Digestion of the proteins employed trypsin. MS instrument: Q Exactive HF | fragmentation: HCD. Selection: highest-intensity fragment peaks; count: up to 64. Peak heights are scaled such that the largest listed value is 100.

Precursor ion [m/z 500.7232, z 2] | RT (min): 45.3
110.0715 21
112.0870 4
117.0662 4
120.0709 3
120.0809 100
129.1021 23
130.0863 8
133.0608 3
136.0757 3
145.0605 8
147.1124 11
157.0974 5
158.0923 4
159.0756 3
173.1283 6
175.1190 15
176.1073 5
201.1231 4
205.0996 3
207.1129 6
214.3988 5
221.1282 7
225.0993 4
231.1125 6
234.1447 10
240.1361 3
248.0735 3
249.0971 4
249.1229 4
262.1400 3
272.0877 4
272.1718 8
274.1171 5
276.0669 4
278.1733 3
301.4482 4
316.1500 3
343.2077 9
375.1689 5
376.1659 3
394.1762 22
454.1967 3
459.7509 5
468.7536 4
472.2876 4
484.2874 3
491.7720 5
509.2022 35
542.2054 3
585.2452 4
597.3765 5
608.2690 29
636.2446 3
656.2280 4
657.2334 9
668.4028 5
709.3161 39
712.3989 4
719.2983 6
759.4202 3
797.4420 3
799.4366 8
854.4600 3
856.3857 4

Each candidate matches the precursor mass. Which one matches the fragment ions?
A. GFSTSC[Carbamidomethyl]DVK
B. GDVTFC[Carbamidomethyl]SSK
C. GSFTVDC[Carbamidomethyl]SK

Candidate C. Looking at matched b and y ions, we get 4 for A, 2 for B and 8 for C.

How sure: 0.99
Peak annotations: 147.11 y1, 234.14 y2, 394.18 y3, 509.20 y4, 608.27 y5, 709.32 y6, 856.39 y7, 145.06 b2, 129.10 y1-H2O, 130.09 y1-NH3, 376.17 y3-H2O, 274.12 b3-H2O, 375.17 b4-H2O, 117.07 a2, 173.13 int TV-CO, 201.12 int TV, 221.13 int FT-CO, 231.11 int FT-H2O, 249.12 int FT, 276.07 int DC[Carbamidomethyl], 316.15 int TVD, 120.08 F immonium